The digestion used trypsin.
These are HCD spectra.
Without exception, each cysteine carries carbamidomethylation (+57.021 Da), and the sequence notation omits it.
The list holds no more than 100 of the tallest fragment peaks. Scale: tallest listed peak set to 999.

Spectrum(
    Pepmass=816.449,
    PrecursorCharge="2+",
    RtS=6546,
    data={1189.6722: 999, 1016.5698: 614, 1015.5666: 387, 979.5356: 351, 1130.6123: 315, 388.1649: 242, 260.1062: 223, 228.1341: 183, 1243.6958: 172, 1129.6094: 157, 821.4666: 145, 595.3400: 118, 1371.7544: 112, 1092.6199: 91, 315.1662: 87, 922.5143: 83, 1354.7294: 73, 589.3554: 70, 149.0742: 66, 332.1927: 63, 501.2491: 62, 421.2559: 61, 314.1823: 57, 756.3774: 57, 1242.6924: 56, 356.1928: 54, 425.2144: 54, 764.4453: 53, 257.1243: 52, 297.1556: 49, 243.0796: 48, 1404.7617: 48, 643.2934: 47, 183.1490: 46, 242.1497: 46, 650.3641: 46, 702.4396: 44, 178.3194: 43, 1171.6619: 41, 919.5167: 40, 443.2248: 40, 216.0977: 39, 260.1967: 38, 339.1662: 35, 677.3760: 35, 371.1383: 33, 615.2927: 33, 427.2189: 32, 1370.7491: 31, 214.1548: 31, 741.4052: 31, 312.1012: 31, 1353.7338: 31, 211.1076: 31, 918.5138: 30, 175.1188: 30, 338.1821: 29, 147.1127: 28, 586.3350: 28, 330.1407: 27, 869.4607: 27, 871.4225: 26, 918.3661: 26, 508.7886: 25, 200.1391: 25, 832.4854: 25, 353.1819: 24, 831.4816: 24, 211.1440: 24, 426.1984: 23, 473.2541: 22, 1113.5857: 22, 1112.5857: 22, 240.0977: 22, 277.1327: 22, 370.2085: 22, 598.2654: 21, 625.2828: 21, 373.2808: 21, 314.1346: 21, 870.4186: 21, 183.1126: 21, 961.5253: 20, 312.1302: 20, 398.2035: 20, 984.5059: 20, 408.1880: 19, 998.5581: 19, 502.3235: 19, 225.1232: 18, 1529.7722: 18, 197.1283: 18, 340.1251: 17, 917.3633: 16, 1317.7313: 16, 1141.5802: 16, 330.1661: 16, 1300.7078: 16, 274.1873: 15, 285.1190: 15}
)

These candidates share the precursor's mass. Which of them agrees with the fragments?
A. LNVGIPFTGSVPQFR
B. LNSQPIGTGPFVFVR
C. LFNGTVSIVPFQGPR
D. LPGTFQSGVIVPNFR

B
Matched b and y fragment ions: 3 for A, 15 for B, 2 for C and 2 for D.

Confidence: 99%
Marked peaks:
y1 175.1188
a2 200.1391
b2-NH3 211.1076
int(GTG) 216.0977
b2 228.1341
y2 274.1873
b3-H2O 297.1556
int(NSQ-H2O) 312.1302
b3 315.1662
int(NSQ) 330.1407
y3 421.2559
b4-H2O 425.2144
b4-NH3 426.1984
b4 443.2248
y11-H2O^2 586.3350
y11^2 595.3400
y5-NH3 650.3641
y6 764.4453
y7 821.4666
y8 922.5143
y9-H2O 961.5253
y9 979.5356
y10 1092.6199
y11-H2O 1171.6619
y11 1189.6722
y12-NH3 1300.7078
y12 1317.7313
y13 1404.7617
Likely interfering peptide: MQQLNPSEISEIIK (2+), giving y1 147.1127, b2 260.1062, y2 260.1967, y3 373.2808, b3 388.1649, b4 501.2491, y4 502.3235, y5 589.3554, b5 615.2927, y6 702.4396, y7 831.4816, y8 918.5138, y9 1015.5666, y10 1129.6094, y11 1242.6924, y12 1370.7491